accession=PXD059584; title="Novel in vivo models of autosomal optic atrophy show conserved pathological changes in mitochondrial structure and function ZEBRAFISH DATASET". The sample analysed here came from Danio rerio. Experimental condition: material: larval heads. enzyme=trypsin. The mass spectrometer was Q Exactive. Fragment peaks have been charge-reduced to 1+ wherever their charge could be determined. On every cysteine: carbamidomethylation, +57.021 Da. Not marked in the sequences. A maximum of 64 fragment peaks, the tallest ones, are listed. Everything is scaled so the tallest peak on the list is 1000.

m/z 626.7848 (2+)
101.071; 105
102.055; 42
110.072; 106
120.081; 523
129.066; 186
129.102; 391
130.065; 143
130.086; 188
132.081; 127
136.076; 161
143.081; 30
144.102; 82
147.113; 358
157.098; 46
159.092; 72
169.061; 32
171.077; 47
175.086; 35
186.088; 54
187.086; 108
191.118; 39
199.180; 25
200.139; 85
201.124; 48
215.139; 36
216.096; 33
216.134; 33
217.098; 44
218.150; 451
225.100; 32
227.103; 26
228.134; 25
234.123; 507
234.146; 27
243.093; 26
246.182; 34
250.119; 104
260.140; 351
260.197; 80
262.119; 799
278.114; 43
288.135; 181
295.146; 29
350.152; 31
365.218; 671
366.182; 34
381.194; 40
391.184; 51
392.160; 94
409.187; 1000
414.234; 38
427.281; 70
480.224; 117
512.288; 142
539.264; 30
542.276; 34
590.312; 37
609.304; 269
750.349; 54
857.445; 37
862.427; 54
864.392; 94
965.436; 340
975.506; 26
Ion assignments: 147.113 = y1+, 260.197 = y2+, 590.312 = y5+, 750.349 = y6+, 864.392 = y7+, 965.436 = y8+, 288.135 = b2+, 129.102 = y1-H2O+, 130.086 = y1-NH3+, 260.140 = a2+, 159.092 = imm. W
Assignment: TWTNCTNDLK (0.99)
PTMs: only the fixed ones; Theoretical neutral mass: 1251.5554 Da; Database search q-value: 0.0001; Taxon: Danio rerio; Order taken from the database: T1-W2, T6-D8